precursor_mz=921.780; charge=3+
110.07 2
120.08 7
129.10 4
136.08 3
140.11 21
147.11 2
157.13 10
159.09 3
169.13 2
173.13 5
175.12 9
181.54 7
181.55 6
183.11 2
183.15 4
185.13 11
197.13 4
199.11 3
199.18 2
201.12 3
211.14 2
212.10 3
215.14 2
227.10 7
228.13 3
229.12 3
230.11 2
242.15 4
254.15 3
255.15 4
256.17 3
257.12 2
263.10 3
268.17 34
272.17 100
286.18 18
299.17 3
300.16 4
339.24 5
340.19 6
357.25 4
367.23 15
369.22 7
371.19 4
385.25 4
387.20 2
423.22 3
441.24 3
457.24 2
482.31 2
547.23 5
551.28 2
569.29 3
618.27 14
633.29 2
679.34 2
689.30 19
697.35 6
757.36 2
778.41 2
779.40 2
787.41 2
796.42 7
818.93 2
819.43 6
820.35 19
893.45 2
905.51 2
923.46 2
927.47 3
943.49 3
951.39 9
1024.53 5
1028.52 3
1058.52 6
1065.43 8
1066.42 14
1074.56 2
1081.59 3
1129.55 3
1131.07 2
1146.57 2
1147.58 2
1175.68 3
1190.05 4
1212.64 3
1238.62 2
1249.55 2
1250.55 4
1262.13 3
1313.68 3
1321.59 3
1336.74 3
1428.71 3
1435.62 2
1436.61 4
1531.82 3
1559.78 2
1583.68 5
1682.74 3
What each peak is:
ion	m/z
y2	272.17
b3-H2O	268.17
y7	820.35
y6	689.30
b3	286.18
b4-H2O	367.23
y5	618.27
b2	185.13
a2	157.13
y1	175.12
y8	951.39
y9	1065.43
imm F	120.08
PE internal	227.10
PELTQQ internal	697.35
PEL internal	340.19
y13	1583.68
y4	547.23
TV-CO internal	173.13
b4	385.25
y12	1436.61
y2-NH3	255.15
y20²⁺	1190.05
y10	1250.55
a4	357.25
VP internal	197.13
PELTQ internal	569.29
y11	1321.59
PE-CO internal	199.11
b10	1081.59
PELT internal	441.24
y14	1682.74
TV internal	201.12
FD internal	263.10
QV internal	228.13
TQ-H2O internal	212.10
TQQV internal	457.24
TQ internal	230.11
VP-CO internal	169.13
y3	387.20
TV-H2O internal	183.11
LT internal	215.14
QQ internal	257.12
Proposed sequence: ALTVPELTQQVFDAK[+57.0215]NMMAAC[+57.0215]DPR [fairly high]
Molecular formula: C117H191N33O38S3
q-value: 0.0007
Protein match: Tubulin beta chain (TUBB, P07437)
Protein positions: 283-306
Observed mass: 2762.318 Da

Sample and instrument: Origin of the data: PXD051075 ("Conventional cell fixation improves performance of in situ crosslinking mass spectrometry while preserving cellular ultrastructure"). Organisms in this study: Escherichia coli and Homo sapiens. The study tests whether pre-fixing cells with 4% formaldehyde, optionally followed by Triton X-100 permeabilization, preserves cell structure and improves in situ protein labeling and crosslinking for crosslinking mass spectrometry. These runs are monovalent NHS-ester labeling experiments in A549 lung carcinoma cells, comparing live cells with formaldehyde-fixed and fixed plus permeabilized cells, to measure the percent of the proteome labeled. Experimental condition: strain: A549; material: cells; treatment: 4% formaldehyde fixation; dose: 1 mM labeling reagent; time: 30 min labeling; medium: Ham's F-12K with 10% FBS. enzyme=trypsin. Fragmentation was carried out by HCD, with Orbitrap Eclipse as the instrument.